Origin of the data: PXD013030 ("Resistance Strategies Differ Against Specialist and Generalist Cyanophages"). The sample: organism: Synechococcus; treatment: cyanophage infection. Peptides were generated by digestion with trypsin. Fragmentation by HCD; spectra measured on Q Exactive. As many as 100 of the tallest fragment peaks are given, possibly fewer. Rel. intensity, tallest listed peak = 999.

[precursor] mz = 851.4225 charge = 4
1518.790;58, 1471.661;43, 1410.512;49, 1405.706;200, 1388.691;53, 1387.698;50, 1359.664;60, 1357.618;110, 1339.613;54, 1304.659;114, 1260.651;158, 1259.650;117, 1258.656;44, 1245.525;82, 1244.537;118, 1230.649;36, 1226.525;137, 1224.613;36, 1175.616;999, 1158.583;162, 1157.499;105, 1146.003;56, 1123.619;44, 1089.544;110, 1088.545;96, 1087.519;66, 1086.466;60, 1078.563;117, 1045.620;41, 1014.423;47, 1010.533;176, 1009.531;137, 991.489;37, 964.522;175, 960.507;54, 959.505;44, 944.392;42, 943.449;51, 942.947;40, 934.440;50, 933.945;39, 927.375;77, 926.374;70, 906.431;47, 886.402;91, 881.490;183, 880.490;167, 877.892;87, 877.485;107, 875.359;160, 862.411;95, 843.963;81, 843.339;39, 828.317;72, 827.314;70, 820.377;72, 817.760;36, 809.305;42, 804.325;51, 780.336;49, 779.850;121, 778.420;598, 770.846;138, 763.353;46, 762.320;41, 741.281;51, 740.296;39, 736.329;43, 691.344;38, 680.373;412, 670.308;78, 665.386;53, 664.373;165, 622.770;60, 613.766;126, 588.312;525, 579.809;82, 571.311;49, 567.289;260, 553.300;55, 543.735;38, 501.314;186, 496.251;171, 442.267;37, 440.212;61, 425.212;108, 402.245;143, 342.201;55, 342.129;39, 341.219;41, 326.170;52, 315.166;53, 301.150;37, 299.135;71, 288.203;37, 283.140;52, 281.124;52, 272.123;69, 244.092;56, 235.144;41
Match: AAEYMTHAPNASINSVGGIITEPNSVNYVNLR
Estimated probability: 99%
PTMs: none; Calculated mass: 3401.6674 Da; Share of listed intensity explained: 56%; Cleavages seen: 20 of 31; Precursor neutral mass: 3401.661 Da; Residues whose order the peaks leave open: A1-E3, Y4-N10, V16-G18, L31-R32
Fragment annotation: {"y_2": 288.203, "y_3": 402.245, "y_4": 501.314, "y_5": 664.373, "y_6": 778.420, "y_7": 877.485, "y_8": 964.522, "y_9": 1078.563, "y_10": 1175.616, "y_10(2+)": 588.312, "y_11": 1304.659, "y_12": 1405.706, "y_13": 1518.790, "b_3": 272.123, "b_10": 1086.466, "b_10(2+)": 543.735, "b_11": 1157.499, "b_12": 1244.537, "b_12(2+)": 622.770, "b_13": 1357.618, "b_14": 1471.661, "b_14(2+)": 736.329, "b_15(2+)": 779.850, "b_18(2+)": 886.402, "b_19(2+)": 942.947, "y_10-NH3": 1158.583, "y_12-H2O": 1387.698, "b_12-H2O": 1226.525, "b_12-H2O(2+)": 613.766, "b_13-H2O": 1339.613, "b_13-H2O(2+)": 670.308, "b_15-H2O(2+)": 770.846, "b_16-H2O(2+)": 820.377, "b_18-NH3(2+)": 877.892, "b_19-H2O(2+)": 933.945, "b_19-NH3(2+)": 934.440, "internal PNS-H2O": 281.124, "internal APN": 283.140, "internal PNS": 299.135, "internal NSV": 301.150, "internal SIN": 315.166, "internal GGII": 341.219, "b_19(2+)+i": 943.449, "y_12-H2O+i": 1388.691}